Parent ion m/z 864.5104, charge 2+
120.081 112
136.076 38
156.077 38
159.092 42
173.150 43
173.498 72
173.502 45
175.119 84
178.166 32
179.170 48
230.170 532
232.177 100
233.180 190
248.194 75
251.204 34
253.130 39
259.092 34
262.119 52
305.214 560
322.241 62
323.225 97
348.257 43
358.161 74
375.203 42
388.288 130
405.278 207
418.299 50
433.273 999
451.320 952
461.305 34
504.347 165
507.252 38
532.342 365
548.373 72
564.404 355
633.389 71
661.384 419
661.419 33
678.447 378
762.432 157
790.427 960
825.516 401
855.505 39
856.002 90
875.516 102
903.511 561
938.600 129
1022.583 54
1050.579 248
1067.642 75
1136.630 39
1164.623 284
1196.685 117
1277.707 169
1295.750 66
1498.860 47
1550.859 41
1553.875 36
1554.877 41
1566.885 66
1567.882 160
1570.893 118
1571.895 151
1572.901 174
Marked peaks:
451.320 y1
564.404 y2
678.447 y3
825.516 y4
938.600 y5
1067.642 y6
1196.685 y7
1295.750 y8
433.273 b1
532.342 b2
661.384 b3
790.427 b4
903.511 b5
1050.579 b6
1164.623 b7
1277.707 b8
661.419 y3-NH3
405.278 a1
504.347 a2
633.389 a3
762.432 a4
875.516 a5
1022.583 a6
1136.630 a7
855.505 parent-H2O++
856.002 parent-NH3++
259.092 EE internal
262.119 FN internal
358.161 VEE internal
375.203 IFN internal
120.081 imm. F
305.214 cleaved tag
Proposed sequence: (tmtpro)-QVEEIFNLK(tmtpro) [very high, 99%]
Modified residues: a TMTpro tag on the N-terminus and a TMTpro tag on K9
Chemical formula: C67[13C]14H132N14[15N]4O22
Precursor error: -3.0 ppm
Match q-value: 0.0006
Species: Rattus norvegicus
Precursor neutral mass: 1727.006 Da
Residues whose order the peaks leave open: none

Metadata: Sample organism: Rattus norvegicus. The proteins underwent trypsin digestion. Spectra were recorded on Orbitrap Fusion using HCD fragmentation.